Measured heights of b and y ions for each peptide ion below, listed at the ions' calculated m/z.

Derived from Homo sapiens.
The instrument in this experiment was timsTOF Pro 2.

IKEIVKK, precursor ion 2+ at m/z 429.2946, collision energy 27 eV
• (275.2078) 48 [y2]
• (371.2289) 97 [b3]
• (374.2762) 48 [y3]
• (484.3130) 15 [b4]
• (487.3603) 38 [y4]
• (583.3813) 25 [b5]
• (616.4028) 100 [y5]
• (711.4763) 16 [b6]
• (744.4978) 30 [y6]

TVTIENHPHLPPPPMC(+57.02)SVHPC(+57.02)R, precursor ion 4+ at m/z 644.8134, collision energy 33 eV
• (432.2024) 61 [y3]
• (458.1998) 31 [y7^2]
• (515.2593) 74 [b9^2]
• (569.2613) 52 [y4]
• (572.2465) 51 [y9^2]
• (620.7728) 91 [y10^2]
• (669.2992) 100 [y11^2]
• (717.8256) 44 [y12^2]
• (755.3617) 12 [y6]
• (795.3995) 12 [b7]
• (831.4271) 29 [b15^2]
• (892.4523) 16 [b8]
• (915.3924) 31 [y7]
• (1004.4926) 14 [b18^2]
• (1029.5112) 81 [b9]
• (1046.4329) 36 [y8]
• (1143.4856) 49 [y9]
• (1240.5383) 30 [y10]
• (1337.5912) 14 [y11]
• (1434.6439) 71 [y12]

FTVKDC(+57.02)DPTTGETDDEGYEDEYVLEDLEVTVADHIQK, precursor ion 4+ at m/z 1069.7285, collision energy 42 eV
• (591.3137) 80 [b5]
• (748.8832) 78 [y13^2]
• (841.8461) 82 [b15^2]
• (906.3674) 100 [b16^2]
• (936.4911) 80 [y16^2]
• (1010.5629) 22 [y9]
• (1064.4717) 45 [b9]
• (1123.0471) 84 [y19^2]
• (1233.0896) 45 [y21^2]
• (1297.6108) 86 [y22^2]
• (1351.5835) 29 [b12]
• (1355.1243) 43 [y23^2]
• (1496.7592) 22 [y13]
• (1556.1937) 24 [y27^2]

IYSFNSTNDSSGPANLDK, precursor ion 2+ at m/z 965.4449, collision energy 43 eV
• (277.1547) 16 [b2]
• (364.1867) 100 [b3]
• (375.2238) 61 [y3]
• (489.2667) 100 [y4]
• (625.2980) 16 [b5]
• (657.3566) 75 [y6]
• (712.3301) 30 [b6]
• (714.3781) 51 [y7]
• (801.4101) 52 [y8]
• (888.4421) 48 [y9]
• (927.4207) 15 [b8]
• (1003.4691) 28 [y10]
• (1117.5120) 59 [y11]
• (1129.4796) 13 [b10]
• (1216.5117) 15 [b11]
• (1218.5597) 49 [y12]
• (1273.5331) 33 [b12]
• (1305.5917) 30 [y13]
• (1419.6346) 39 [y14]
• (1566.7030) 13 [y15]
• (1653.7351) 54 [y16]

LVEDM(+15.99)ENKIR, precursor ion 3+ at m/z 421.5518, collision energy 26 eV
• (403.7131) 36 [y6^2]
• (416.2980) 36 [y3]
• (457.2293) 42 [b4]
• (530.3409) 54 [y4]
• (575.2820) 100 [y9^2]
• (659.3835) 74 [y5]
• (921.4459) 31 [y7]

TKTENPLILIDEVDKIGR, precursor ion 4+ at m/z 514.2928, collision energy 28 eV
• (345.2245) 61 [y3]
• (473.3195) 31 [y4]
• (574.2831) 40 [b5]
• (579.3299) 34 [y10^2]
• (635.8719) 94 [y11^2]
• (671.3359) 39 [b6]
• (784.4199) 30 [b7]
• (931.4843) 100 [y8]
• (1157.6525) 36 [y10]